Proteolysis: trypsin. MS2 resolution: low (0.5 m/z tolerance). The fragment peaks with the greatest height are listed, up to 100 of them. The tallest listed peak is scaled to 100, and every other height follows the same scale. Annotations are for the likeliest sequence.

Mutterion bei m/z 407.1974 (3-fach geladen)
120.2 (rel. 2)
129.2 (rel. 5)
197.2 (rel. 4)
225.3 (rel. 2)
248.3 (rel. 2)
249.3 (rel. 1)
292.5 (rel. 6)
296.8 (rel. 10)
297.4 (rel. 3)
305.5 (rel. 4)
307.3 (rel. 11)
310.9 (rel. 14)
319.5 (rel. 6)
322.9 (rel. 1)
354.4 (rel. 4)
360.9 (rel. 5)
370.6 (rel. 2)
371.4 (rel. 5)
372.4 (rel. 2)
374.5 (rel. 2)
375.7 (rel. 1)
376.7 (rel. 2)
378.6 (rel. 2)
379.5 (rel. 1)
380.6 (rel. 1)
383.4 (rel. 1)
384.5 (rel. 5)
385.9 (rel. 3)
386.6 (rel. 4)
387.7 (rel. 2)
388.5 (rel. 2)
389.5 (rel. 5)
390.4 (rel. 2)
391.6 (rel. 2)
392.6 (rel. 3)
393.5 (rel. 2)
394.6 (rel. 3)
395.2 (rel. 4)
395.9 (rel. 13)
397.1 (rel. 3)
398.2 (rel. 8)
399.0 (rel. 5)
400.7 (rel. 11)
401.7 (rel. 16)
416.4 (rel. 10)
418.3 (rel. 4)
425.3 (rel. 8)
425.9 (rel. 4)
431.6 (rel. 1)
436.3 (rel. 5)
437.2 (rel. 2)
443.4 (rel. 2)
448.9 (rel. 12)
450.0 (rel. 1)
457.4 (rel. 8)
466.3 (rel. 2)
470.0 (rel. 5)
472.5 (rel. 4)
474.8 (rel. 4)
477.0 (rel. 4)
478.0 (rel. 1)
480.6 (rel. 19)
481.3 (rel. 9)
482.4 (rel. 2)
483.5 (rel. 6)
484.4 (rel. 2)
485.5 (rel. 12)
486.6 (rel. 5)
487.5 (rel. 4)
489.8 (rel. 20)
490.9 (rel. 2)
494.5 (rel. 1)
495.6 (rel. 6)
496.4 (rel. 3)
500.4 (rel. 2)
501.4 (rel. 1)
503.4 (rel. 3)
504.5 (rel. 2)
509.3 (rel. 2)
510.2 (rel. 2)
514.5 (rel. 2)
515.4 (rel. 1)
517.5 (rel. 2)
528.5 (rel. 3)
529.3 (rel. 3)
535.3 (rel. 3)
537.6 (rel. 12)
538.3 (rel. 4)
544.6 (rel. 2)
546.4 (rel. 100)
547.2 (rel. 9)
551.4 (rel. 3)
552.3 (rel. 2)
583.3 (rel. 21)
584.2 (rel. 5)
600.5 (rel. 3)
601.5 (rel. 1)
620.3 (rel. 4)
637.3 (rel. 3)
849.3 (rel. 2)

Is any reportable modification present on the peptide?
Yes, the peptide bears carbamidomethylation on C8.

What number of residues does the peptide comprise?
Peptide length = 9 residues.

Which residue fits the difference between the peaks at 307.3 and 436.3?
The gap is 129.0, which matches glutamate (E), residue mass 129.0.

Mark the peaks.
307.3 (y2); 416.4 (y6-18^2); 425.3 (y6^2); 436.3 (y3); 437.2 (y3+i); 457.4 (b7^2); 489.8 (y7^2); 537.6 (b8^2 or y8-18^2); 546.4 (y8^2); 583.3 (y4); 584.2 (y4+i); 637.3 (b5)

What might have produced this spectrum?
KIEEHFEC[Carbamidomethyl]K (99%)

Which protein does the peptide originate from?
Uncharacterized protein (A0A8W8IVL7), residues 204 to 212; it is shared, with other genes numbering 2.

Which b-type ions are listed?
b5 and b7.